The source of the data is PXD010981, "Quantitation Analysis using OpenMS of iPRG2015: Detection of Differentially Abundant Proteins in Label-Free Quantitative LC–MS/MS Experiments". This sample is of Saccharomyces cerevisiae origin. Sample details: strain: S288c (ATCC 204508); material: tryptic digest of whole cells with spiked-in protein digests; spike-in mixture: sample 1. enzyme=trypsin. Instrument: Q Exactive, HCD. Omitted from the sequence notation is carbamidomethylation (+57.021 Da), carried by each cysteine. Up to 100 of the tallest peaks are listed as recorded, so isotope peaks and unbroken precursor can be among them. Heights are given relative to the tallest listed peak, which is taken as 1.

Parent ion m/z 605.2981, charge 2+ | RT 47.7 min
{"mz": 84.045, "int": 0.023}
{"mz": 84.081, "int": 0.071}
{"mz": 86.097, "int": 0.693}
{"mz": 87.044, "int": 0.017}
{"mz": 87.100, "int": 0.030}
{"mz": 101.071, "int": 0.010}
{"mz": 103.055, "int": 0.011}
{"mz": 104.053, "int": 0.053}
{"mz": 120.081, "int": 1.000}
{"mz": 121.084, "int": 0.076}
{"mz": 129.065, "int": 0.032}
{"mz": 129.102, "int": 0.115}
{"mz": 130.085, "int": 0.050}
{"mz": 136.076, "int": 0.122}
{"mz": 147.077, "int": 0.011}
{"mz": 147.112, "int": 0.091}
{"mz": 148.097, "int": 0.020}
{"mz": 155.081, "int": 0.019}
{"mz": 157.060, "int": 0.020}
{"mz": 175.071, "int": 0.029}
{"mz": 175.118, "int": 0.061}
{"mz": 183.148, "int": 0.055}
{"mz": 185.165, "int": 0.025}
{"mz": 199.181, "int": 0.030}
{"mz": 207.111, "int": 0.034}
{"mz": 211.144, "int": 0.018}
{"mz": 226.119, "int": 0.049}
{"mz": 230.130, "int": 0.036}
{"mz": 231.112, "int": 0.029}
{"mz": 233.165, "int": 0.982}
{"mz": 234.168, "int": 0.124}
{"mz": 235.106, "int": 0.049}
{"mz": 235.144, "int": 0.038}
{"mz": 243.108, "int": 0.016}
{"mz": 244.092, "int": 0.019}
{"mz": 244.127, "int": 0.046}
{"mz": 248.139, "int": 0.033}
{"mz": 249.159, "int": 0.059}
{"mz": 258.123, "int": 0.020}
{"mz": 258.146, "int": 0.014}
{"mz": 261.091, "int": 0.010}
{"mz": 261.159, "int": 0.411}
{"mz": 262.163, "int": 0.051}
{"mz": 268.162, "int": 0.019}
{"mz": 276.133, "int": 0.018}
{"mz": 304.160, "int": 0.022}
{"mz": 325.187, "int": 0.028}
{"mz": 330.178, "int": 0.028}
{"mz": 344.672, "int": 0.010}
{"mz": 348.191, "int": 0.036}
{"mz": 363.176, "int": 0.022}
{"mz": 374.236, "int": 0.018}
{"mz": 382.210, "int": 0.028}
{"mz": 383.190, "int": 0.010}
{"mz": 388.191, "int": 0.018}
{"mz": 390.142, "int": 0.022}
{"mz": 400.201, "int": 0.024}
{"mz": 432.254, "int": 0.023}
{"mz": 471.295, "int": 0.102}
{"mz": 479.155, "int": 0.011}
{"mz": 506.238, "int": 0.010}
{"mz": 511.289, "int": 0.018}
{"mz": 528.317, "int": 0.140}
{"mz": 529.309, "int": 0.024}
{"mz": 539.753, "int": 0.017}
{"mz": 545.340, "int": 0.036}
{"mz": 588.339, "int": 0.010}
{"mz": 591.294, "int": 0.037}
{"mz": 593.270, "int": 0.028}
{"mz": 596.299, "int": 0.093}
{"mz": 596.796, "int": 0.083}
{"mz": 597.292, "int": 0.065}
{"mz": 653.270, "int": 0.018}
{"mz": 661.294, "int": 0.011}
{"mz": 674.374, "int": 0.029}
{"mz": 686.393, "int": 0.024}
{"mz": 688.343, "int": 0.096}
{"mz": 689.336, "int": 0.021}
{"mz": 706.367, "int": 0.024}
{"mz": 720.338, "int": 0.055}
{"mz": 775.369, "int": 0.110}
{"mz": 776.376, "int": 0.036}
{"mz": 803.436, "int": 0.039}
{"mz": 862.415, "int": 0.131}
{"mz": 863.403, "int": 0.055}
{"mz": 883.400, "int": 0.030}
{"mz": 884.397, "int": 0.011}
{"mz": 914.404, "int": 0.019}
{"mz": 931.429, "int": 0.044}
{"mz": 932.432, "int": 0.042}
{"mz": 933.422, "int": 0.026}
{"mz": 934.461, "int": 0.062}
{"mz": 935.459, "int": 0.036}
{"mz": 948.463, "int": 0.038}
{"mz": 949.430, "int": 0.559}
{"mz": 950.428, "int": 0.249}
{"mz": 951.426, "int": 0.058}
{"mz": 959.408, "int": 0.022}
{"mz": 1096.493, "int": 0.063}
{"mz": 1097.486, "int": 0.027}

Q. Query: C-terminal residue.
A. It is lysine (K).

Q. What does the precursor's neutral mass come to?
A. Mass (neutral) 1208.582 Da, computed as (m/z − 1.00728) × 2.

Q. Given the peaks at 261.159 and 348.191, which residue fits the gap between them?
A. A gap of 87.032 fits serine (S), residue mass 87.032.

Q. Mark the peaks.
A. [(147.112, "y1 +K"), (374.236, "y3 +IN"), (471.295, "y4 +P"), (528.317, "y5 +G"), (688.343, "y6 +C"), (344.672, "y6(2+)"), (775.369, "y7 +S"), (388.191, "y7(2+)"), (862.415, "y8 +S"), (1096.493, "y10 +FS"), (261.159, "b2 +LF"), (348.191, "b3 +S"), (949.430, "b9"), (129.102, "y1-H2O"), (130.085, "y1-NH3"), (244.127, "y2-NH3"), (511.289, "y5-NH3"), (539.753, "y10-H2O(2+)"), (330.178, "b3-H2O"), (931.429, "b9-H2O"), (233.165, "a2"), (596.299, "p-H2O(2+)"), (147.077, "internal SS-CO"), (155.081, "internal GP"), (157.060, "internal SS-H2O"), (175.071, "internal SS"), (183.148, "internal PI-CO"), (207.111, "internal FS-CO"), (211.144, "internal PI"), (235.106, "internal FS"), (268.162, "internal GPI"), (325.187, "internal PIN"), (382.210, "internal GPIN"), (84.081, "Imm-K-NH3"), (86.097, "Imm-L/I"), (120.081, "Imm-F"), (87.100, "Imm-L/I iso1"), (121.084, "Imm-F iso1"), (234.168, "a2 iso1"), (262.163, "b2 iso1"), (596.796, "p-H2O(2+) iso1"), (597.292, "p-H2O(2+) iso2"), (776.376, "y7 iso1"), (932.432, "b9-H2O iso1"), (950.428, "b9 iso1"), (951.426, "b9 iso2")]

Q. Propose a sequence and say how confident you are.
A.
  LFSSSCGPINK (prob. 99%)

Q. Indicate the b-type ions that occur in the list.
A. b2, b3 and b9.

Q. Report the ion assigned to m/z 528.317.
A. What appears at m/z 528.317 is y5, namely the last 5 residues (GPINK), charge 1+.

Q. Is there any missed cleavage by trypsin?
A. No missed cleavages.